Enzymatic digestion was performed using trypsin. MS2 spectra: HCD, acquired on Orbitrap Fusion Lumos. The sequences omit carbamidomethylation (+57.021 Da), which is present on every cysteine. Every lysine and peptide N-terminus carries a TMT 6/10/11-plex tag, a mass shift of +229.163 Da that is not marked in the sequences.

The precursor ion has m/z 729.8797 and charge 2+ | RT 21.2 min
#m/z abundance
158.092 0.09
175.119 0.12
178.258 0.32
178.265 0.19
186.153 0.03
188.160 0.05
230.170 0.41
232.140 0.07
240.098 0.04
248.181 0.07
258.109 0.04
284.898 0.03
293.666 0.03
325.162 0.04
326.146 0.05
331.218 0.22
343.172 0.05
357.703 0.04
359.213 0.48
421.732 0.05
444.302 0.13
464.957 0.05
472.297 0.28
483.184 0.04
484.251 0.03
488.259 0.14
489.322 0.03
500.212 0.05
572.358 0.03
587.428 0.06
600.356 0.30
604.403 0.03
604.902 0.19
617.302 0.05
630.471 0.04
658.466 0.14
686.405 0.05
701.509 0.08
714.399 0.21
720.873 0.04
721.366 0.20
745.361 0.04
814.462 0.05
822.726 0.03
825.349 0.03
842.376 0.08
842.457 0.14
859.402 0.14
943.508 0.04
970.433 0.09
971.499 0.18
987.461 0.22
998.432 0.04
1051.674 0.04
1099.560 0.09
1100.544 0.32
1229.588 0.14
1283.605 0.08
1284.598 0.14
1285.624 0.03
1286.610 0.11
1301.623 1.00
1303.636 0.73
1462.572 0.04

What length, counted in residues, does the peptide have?
Residues: 10.

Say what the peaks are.
175.12 -> y1 | 232.14 -> y2 | 488.26 -> y4 | 617.30 -> y5 | 745.36 -> y6 | 859.40 -> y7 | 987.46 -> y8 | 1100.54 -> y9 | 359.21 -> b1 | 472.30 -> b2 | 600.36 -> b3 | 714.40 -> b4 | 842.46 -> b5 | 971.50 -> b6 | 1099.56 -> b7 | 158.09 -> y1-17 | 343.17 -> y3-17 | 842.38 -> y7-17 | 970.43 -> y8-17 | 331.22 -> a1 | 444.30 -> a2 | 572.36 -> a3 | 686.41 -> a4 | 814.46 -> a5 | 943.51 -> a6 | 720.87 -> prec-18^2+ | 721.37 -> prec-17^2+ | 240.10 -> internal QE-18 | 258.11 -> internal QE | 484.25 -> internal IQNQ | 500.21 -> internal QNQE | 230.17 -> cleaved tag

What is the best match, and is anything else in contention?
EIQNQEQQGR (prob. 99%)

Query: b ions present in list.
b1, b2, b3, b4, b5, b6 and b7.